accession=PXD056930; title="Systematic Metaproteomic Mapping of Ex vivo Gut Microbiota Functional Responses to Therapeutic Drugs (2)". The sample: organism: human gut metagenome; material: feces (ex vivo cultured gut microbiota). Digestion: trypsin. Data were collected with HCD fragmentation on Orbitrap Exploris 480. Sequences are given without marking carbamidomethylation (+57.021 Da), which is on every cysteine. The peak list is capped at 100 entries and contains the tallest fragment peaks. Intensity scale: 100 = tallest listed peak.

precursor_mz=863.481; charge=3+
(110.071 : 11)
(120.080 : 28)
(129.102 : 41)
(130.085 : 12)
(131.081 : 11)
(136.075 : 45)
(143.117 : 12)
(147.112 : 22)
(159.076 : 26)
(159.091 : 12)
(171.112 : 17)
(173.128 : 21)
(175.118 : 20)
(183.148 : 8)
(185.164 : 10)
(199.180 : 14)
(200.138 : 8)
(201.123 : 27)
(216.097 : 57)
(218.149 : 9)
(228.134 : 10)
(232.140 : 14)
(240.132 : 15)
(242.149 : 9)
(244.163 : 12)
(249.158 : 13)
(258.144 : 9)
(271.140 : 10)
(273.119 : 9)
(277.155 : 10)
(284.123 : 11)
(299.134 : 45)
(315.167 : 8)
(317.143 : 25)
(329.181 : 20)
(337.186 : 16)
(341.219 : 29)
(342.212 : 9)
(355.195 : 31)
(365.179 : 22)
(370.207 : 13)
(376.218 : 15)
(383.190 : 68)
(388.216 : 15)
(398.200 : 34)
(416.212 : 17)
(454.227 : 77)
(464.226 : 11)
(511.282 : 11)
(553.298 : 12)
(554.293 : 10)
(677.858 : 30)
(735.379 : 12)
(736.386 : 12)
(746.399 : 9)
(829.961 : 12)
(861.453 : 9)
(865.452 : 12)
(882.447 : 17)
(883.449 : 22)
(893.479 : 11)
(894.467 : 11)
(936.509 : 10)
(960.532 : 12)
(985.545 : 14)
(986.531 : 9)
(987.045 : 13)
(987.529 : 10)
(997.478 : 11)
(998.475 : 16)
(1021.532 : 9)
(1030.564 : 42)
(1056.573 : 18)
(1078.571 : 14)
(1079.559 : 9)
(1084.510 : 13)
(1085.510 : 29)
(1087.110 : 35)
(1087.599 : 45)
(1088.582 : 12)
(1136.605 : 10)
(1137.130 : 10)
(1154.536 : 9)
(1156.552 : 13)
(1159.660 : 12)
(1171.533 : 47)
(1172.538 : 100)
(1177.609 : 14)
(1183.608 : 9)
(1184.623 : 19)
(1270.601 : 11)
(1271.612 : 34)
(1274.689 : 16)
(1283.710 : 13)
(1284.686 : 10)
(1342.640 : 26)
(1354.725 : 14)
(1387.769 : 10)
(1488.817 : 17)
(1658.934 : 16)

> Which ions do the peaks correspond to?
147.112: y1, 218.149: y2, 376.218: y4, 746.399: y7, 960.532: y9, 1159.660: y11, 1274.689: y12, 1387.769: y13, 1488.817: y14, 1658.934: y16, 829.961: y16^2, 936.509: y18^2, 987.045: y19^2, 1030.564: y20^2, 1087.110: y21^2, 159.076: b2, 216.097: b3, 317.143: b4, 416.212: b5, 986.531: b20^2, 129.102: y1-H2O, 130.085: y1-NH3, 200.138: y2-H2O, 201.123: y2-NH3, 299.134: b4-H2O, 398.200: b5-H2O, 511.282: b6-H2O, 1184.623: b13-NH3, 1177.609: b24-NH3^2, 131.081: a2, 388.216: a5, 240.132: int GTV-H2O, 258.144: int GTV, 271.140: int NVG, 315.167: int TNV

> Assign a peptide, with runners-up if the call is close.
TGGTVISTNVGLTLDKATLEQLGTAK (almost certain, 99%)

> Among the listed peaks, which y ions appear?
y1, y2, y4, y7, y9, y11, y12, y13, y14, y16, y18, y19, y20 and y21.

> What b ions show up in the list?
b2, b3, b4, b5 and b20.